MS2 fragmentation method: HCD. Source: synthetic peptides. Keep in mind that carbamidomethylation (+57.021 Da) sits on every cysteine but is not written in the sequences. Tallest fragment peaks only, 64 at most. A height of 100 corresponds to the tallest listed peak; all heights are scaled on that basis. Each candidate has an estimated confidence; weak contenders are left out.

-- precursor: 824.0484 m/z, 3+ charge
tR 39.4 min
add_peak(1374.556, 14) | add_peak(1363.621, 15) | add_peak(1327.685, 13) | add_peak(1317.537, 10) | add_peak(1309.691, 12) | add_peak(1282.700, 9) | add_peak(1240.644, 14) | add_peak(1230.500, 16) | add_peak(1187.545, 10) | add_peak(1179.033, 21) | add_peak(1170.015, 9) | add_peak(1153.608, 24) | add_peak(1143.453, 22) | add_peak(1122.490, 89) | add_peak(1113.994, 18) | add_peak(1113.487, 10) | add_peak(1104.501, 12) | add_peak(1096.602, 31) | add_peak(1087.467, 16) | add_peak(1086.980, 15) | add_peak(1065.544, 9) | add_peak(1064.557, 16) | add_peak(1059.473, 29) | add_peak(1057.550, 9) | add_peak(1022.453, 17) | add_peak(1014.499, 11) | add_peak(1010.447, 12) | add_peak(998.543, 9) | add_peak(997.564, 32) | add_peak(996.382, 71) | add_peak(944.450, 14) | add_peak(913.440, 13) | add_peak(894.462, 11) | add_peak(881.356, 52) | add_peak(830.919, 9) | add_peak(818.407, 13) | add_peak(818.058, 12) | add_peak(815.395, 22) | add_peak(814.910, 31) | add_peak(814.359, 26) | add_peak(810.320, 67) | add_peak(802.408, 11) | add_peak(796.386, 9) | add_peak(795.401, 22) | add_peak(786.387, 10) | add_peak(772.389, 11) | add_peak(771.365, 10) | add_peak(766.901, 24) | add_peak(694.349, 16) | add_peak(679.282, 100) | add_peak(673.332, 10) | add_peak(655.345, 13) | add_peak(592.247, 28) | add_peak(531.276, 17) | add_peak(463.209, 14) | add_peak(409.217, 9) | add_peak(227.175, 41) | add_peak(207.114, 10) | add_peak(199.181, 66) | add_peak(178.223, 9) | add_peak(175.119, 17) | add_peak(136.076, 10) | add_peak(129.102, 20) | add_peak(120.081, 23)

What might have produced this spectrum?
ILAELREGDVGSSFDAMSEQCR
Match confidence: very strong, 99%
Not ruled out: none in contention

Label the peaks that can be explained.
120.081 (immonium F); 175.119 (y(1)); 199.181 (a(2)); 227.175 (b(2)); 463.209 (y(3)); 592.247 (y(4)); 655.345 (b(13)-H2O²⁺); 679.282 (y(5)); 786.387 (b(15)-H2O²⁺); 795.401 (b(15)²⁺); 810.320 (y(6)); 818.058 (prec-H2O³⁺); 830.919 (b(16)²⁺); 881.356 (y(7)); 996.382 (y(8)); 1022.453 (y(18)²⁺); 1059.473 (b(20)-H2O²⁺); 1086.980 (y(19)²⁺); 1096.602 (b(10)); 1113.487 (y(20)-H2O²⁺); 1113.994 (y(20)-NH3²⁺); 1122.490 (y(20)²⁺); 1143.453 (y(9)); 1153.608 (b(11)); 1170.015 (y(21)-H2O²⁺); 1179.033 (y(21)²⁺); 1230.500 (y(10)); 1240.644 (b(12)); 1309.691 (b(13)-H2O); 1317.537 (y(11)); 1327.685 (b(13)); 1374.556 (y(12))

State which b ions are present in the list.
b2, b10, b11, b12, b13, b15 and b16.

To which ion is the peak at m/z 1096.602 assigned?
m/z 1096.602 is b(10): the first 10 residues (ILAELREGDV), charge 1+.

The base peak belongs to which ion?
The peak at m/z 679.282 comes from y(5), that is, the last 5 residues (SEQCR), charge 1+.

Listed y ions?
y1, y3, y4, y5, y6, y7, y8, y9, y10, y11, y12, y18, y19, y20 and y21.